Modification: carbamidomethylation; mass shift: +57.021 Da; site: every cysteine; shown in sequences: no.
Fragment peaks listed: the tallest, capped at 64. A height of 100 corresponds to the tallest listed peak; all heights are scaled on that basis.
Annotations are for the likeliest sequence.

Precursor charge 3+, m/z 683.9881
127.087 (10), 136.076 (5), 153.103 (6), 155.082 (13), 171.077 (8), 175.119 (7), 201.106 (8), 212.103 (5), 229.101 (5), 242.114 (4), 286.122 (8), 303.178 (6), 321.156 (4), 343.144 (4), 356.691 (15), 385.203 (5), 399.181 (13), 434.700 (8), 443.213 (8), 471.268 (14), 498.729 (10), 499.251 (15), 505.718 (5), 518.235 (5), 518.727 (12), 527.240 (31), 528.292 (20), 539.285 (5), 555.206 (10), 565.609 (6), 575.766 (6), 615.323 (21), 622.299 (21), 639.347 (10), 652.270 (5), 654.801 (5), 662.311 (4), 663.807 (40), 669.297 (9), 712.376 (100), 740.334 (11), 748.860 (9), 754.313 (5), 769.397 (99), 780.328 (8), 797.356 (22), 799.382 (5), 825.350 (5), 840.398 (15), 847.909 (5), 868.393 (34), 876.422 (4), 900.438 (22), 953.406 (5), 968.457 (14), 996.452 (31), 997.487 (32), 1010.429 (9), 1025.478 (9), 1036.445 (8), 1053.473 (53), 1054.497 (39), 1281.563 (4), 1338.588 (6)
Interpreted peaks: 175.119: y(1), 303.178: y(3), 471.268: y(5), 528.292: y(6), 615.323: y(7), 712.376: y(8), 356.691: y(8)^2, 769.397: y(9), 385.203: y(9)^2, 900.438: y(10), 997.487: y(11), 499.251: y(11)^2, 155.082: b(1), 212.103: b(2), 669.297: b(6), 740.334: b(7), 797.356: b(8), 399.181: b(8)^2, 868.393: b(9), 434.700: b(9)^2, 996.452: b(10), 498.729: b(10)^2, 1053.473: b(11), 527.240: b(11)^2, 575.766: b(12)^2, 1281.563: b(13), 1338.588: b(14), 652.270: b(6)-NH3, 780.328: b(8)-NH3, 1036.445: b(11)-NH3, 518.235: b(11)-H2O^2, 518.727: b(11)-NH3^2, 127.087: a(1), 840.398: a(9), 968.457: a(10), 1025.478: precursor^2, 201.106: internal PM-CO, 229.101: internal PM, 242.114: internal GPS, 286.122: internal GPM, 343.144: internal GPMG
Best candidate: [Delta:H(2)C(2)]-QGDRGEAGAQGPMGPSGPAGAR (80%)
Observed mass: 2048.942 Da

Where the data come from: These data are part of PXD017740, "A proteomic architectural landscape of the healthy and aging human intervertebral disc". The material is from Homo sapiens. Spatial proteomics of human lumbar intervertebral discs from a young and an aged cadaver, sampling 11 locations (outer and inner annulus fibrosus, nucleus pulposus and transition zone) across three disc levels to build a reference proteome and describe age-related changes. The sample: material: intervertebral disc; extract: 4M guanidine hydrochloride extract, tryptic peptides; fraction: high pH reversed-phase fraction 2. The digest was prepared with trypsin. Data were collected with HCD fragmentation on Orbitrap Fusion Lumos.